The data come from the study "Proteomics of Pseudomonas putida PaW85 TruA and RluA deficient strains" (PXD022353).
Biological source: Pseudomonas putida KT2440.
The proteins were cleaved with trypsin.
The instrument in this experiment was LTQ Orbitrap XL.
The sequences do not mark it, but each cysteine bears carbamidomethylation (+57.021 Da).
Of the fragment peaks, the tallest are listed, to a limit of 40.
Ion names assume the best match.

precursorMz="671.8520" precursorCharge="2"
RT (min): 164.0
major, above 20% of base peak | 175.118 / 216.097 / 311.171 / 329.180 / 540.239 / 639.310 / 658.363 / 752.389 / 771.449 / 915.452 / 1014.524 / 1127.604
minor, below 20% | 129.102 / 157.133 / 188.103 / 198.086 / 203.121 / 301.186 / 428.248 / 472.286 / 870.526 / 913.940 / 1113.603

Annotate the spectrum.
y1 +R = 175.118; y4 +YSD = 540.239; y5 +V = 639.310; y6 +L = 752.389; y7 +Y = 915.452; y8 +V = 1014.524; y9 +L = 1127.604; b2 +NT = 216.097; b3 +L = 329.180; b4 +V = 428.248; b2-H2O = 198.086; b3-H2O = 311.171; a2 = 188.103; a3 = 301.186

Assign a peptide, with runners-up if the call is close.
NTLVYLVYSDR (almost certain)
Apparently also in the isolation window: VMDQVIWPTVR (2+, m/z 672.36): y4 = 472.286; y5 = 658.363; y6 = 771.449; y9 = 1113.603